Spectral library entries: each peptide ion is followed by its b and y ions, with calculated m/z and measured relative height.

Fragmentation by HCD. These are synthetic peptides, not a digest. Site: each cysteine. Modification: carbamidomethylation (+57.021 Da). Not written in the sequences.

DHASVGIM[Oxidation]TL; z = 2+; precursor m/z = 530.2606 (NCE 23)
132.102 22% = y1; 233.150 93% = y2; 253.093 14% = b2; 324.130 8% = b3; 340.672 8% = b7^2; 380.185 26% = y3; 411.162 7% = b4; 414.189 80% = b8^2
464.713 40% = b9^2; 510.231 12% = b5; 550.291 3% = y5; 567.252 24% = b6; 649.359 2% = y6; 680.336 84% = b7; 807.428 1% = y8; 827.372 100% = b8

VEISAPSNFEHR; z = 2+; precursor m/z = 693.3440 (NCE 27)
175.119 3% = y1; 229.118 43% = b2; 312.178 4% = y2; 342.202 10% = b3; 395.186 1% = y6^2; 429.234 5% = b4; 441.220 2% = y3; 443.712 15% = y7^2
479.230 10% = y8^2; 500.271 7% = b5; 522.747 14% = y9^2; 579.289 34% = y10^2; 588.289 2% = y4; 597.324 1% = b6; 643.810 7% = y11^2; 702.332 2% = y5
789.364 3% = y6; 886.417 100% = y7; 945.468 1% = b9; 957.454 16% = y8; 1044.486 35% = y9; 1074.510 1% = b10; 1157.570 13% = y10; 1211.569 1% = b11
1286.612 1% = y11

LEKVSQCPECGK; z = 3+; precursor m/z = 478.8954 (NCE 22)
147.113 1% = y1; 204.134 1% = y2; 243.134 15% = b2; 279.168 1% = b5^2; 295.634 22% = y5^2; 343.198 8% = b6^2; 364.165 5% = y3; 371.229 1% = b3
375.649 10% = y6^2; 423.213 22% = b7^2; 439.678 2% = y7^2; 470.297 3% = b4; 483.194 2% = y8^2; 493.208 4% = y4; 532.729 2% = y9^2; 536.261 1% = b9^2
557.329 2% = b5; 590.260 100% = y5; 596.776 59% = y10^2; 616.276 1% = b10^2; 644.787 1% = b11^2; 661.297 57% = y11^2; 685.388 11% = b6; 750.291 15% = y6
845.419 5% = b7; 878.349 1% = y7; 965.382 2% = y8; 1064.450 1% = y9

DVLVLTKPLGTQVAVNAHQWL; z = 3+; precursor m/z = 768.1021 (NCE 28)
132.102 32% = y1; 215.103 66% = b2; 328.187 93% = b3; 427.255 51% = b4; 540.339 21% = b5; 583.299 14% = y4; 633.377 9% = b12^2; 641.387 12% = b6
654.336 17% = y5; 831.460 13% = y15^2; 867.447 37% = y7; 881.984 29% = y16^2; 938.526 100% = y17^2; 988.060 40% = y18^2; 993.063 15% = b19^2; 1037.553 42% = y9
1044.602 20% = y19^2